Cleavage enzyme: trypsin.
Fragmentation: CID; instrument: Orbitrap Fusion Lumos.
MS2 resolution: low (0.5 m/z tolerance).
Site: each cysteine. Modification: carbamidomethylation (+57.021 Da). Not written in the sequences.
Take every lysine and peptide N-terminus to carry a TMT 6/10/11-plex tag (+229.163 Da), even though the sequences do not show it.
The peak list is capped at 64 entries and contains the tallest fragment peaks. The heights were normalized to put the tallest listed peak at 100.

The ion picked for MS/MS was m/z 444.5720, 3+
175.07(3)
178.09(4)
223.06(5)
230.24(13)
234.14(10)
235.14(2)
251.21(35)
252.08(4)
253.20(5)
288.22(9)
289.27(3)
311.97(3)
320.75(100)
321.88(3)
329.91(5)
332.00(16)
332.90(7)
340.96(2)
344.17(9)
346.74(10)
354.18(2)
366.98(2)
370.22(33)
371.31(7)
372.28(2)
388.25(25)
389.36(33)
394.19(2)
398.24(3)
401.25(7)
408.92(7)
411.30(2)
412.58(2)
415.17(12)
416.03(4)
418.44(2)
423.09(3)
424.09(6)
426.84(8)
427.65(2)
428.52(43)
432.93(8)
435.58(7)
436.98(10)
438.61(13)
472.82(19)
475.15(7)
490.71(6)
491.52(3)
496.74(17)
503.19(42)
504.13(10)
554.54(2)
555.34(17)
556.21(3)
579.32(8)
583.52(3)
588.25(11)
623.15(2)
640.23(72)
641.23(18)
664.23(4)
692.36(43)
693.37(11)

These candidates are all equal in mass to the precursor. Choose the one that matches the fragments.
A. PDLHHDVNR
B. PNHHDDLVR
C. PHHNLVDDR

Choice A (PDLHHDVNR). b and y ions matched in the spectrum: 14 for A, 7 for B and 5 for C.

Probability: 99%
Fragment annotation:
mz,ion
320.75,y5^2+
640.23,y5
692.36,b4
503.19,y4 or y8^2+
370.22,y3-H2O
389.36,y6^2+
388.25,y3
472.82,b6^2+
641.23,y5 isotope
555.34,b3
438.61,precursor-H2O^3+
415.17,b5^2+
693.37,b4 isotope
346.74,b4^2+
579.32,b8^2+
371.31,y3-H2O isotope
556.21,b3 isotope
175.07,y1